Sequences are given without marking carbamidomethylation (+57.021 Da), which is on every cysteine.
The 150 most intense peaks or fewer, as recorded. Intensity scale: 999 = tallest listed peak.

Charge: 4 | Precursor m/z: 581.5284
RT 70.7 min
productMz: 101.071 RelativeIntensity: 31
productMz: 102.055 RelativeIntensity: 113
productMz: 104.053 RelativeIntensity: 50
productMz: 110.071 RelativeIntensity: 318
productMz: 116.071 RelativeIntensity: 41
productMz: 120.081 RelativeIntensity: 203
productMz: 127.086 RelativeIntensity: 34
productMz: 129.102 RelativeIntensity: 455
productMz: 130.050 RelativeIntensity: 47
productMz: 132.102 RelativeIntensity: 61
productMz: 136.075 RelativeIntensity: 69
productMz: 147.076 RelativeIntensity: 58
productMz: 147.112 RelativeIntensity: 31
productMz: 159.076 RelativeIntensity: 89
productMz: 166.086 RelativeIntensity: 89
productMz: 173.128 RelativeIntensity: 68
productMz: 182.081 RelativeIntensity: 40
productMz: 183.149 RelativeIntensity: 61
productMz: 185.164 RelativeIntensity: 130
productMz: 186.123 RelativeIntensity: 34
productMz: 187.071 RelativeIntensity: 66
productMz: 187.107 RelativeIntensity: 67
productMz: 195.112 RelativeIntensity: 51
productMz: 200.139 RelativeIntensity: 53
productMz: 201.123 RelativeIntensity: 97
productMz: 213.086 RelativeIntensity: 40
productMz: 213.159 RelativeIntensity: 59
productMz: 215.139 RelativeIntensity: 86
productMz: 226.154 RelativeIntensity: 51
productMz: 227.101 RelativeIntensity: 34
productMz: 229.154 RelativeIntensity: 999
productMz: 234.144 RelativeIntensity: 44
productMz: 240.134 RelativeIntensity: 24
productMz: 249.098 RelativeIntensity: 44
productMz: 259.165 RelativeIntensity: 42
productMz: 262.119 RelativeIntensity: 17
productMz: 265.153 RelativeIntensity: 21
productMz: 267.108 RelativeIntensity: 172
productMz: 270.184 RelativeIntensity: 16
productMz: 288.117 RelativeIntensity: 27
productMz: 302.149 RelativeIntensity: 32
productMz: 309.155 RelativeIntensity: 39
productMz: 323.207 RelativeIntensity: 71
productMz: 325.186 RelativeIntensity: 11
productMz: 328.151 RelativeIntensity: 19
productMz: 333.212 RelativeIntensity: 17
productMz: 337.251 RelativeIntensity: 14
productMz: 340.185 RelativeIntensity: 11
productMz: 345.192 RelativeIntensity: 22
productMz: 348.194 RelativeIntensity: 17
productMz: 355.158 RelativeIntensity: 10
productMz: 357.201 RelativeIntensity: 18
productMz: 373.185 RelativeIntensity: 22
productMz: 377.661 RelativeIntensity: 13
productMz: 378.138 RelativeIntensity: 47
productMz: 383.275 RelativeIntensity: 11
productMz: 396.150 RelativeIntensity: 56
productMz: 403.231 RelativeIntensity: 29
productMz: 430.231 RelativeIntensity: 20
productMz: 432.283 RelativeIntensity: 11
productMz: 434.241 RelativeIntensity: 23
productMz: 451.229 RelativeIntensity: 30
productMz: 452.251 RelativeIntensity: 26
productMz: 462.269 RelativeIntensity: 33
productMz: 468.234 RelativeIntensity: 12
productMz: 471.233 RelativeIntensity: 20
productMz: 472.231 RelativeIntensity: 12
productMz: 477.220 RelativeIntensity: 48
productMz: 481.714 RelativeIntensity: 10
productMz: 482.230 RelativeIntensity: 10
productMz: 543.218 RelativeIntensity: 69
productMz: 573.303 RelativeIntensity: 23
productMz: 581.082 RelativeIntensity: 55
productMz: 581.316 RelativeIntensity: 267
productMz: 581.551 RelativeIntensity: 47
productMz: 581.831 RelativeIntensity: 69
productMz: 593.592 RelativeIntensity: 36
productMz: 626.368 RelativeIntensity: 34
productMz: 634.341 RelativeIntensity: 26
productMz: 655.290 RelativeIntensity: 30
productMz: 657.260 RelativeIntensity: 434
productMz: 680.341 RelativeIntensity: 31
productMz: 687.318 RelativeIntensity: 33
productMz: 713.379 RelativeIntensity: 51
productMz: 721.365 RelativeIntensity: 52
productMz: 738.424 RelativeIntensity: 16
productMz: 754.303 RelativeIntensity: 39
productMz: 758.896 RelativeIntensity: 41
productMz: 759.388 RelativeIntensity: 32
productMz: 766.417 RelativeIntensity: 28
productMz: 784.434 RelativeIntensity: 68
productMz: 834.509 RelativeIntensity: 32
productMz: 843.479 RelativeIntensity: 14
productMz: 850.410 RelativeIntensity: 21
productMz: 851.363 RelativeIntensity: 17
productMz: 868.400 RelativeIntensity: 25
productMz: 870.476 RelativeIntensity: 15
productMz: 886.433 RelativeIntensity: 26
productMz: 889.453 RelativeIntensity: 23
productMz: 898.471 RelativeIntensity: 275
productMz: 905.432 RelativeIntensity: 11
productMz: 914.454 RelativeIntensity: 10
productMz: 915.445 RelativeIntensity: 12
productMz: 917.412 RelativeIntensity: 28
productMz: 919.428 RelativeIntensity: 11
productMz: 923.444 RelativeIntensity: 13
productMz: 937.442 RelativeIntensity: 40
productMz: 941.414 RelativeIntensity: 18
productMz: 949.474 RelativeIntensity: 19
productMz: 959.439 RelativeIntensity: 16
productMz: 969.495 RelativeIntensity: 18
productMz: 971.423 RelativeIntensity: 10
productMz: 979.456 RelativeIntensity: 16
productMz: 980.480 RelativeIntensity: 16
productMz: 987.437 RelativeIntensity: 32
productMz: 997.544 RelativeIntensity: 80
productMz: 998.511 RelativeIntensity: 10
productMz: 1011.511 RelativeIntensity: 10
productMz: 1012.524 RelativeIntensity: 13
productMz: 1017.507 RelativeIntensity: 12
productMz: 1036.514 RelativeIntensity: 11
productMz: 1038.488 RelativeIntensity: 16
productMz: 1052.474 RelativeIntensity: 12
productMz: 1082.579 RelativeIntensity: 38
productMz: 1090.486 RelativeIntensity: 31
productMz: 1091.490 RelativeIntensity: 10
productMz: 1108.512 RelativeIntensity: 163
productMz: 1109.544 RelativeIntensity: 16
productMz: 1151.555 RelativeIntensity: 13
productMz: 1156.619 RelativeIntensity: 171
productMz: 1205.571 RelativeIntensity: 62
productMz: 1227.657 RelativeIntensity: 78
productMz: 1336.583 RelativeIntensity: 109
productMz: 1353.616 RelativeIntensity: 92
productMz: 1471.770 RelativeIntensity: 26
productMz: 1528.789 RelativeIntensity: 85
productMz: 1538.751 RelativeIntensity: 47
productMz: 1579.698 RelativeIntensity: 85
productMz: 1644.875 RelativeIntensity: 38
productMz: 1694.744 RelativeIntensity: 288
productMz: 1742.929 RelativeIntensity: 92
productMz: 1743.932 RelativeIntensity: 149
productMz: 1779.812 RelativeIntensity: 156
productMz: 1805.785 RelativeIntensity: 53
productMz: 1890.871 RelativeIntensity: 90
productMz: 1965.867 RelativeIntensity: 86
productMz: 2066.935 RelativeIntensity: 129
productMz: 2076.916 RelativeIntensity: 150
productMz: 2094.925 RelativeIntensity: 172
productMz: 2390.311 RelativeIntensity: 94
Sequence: HEEFNPPKEPMKDDITGEPL
Posterior probability: 0.99
PTMs: none | Chemical formula: C102H155N25O35S | Monoisotopic mass: 2322.0838 Da | Error: +0.3 ppm | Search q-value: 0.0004 | Species: Mus musculus | Observed mass: 2322.084 Da | Order taken from the database: H1-E2, K12-D13, I15-G17
Peaks accounted for: 132.102 y1; 229.154 y2; 267.108 b2; 396.150 b3; 543.218 b4; 657.260 b5; 754.303 b6; 377.661 b6++; 851.363 b7; 979.456 b8; 1108.512 b9; 1205.571 b10; 1336.583 b11; 1579.698 b13; 1694.744 b14; 1965.867 b17; 2094.925 b18; 340.185 y3-H2O; 969.495 y9-H2O; 249.098 b2-H2O; 378.138 b3-H2O; 481.714 b8-NH3++; 1090.486 b9-H2O; 1890.871 b16-H2O; 2076.916 b18-H2O; 2066.935 a18; 159.076 int. TG; 187.071 int. GE; 195.112 int. PP; 215.139 int. IT; 226.154 int. PK; 227.101 int. EP; 262.119 int. FN; 288.117 int. TGE; 309.155 int. NPP; 323.207 int. PPK; 452.251 int. PPKE; 680.341 int. PPKEPM; 102.055 imm E; 104.053 imm M; 110.071 imm H; 120.081 imm F; 1091.490 b9-H2O M+1
Another precursor seems to contribute: LVGPFAPGITEKTPEGK, 3+, precursor 580.99. Ions: 147.112 y1; 213.159 b2; 430.231 y4; 1082.579 b11; 1156.619 y11; 1227.657 y12; 1471.770 y14; 1528.789 y15

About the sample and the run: Taxon: Mus musculus. Digestion protocol: none (no protease). Source instrument: Q Exactive.